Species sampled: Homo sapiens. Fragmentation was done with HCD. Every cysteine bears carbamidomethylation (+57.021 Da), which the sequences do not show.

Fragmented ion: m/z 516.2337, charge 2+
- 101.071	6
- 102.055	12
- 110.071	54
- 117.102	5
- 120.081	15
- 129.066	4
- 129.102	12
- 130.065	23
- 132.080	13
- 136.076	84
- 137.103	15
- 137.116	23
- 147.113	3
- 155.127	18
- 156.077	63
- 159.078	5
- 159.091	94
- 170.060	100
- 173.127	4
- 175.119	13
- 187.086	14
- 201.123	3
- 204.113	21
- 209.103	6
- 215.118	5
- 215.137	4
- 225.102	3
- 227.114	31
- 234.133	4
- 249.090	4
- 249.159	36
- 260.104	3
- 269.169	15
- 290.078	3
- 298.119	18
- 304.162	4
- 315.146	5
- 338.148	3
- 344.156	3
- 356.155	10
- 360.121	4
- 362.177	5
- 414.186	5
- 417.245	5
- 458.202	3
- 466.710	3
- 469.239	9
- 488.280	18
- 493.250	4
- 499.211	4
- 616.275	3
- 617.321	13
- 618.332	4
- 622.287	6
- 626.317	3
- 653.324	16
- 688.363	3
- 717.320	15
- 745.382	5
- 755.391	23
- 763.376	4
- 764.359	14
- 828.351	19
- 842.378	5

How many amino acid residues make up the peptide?
Number of residues: 8.

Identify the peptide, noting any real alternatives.
WQTM(+15.99)IEAH
Estimated probability: 0.99

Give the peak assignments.
- Imm-W, 159.091
- y1, 156.077
- Imm-H, 110.071
- y2, 227.114
- y7-NH3, 828.351
- b2-NH3, 298.119
- y6-CH4SO, 653.324
- y6, 717.320
- Imm-E, 102.055
- y3, 356.155
- y4, 469.239
- y2-H2O, 209.103
- Imm-Q, 101.071
- b2, 315.146
- internal-TM(+15.99)I, 362.177
- y7-H2O^2, 414.186
- y5, 616.275
- y3-H2O, 338.148

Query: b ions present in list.
b2.

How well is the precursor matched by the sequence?
Calculation gives m/z 516.2344, hence an error of -1.3 ppm.

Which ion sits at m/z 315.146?
For m/z 315.146, the assignment is b2: the first 2 residues (WQ), charge 1+.

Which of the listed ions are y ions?
y1, y2, y3, y4, y5 and y6.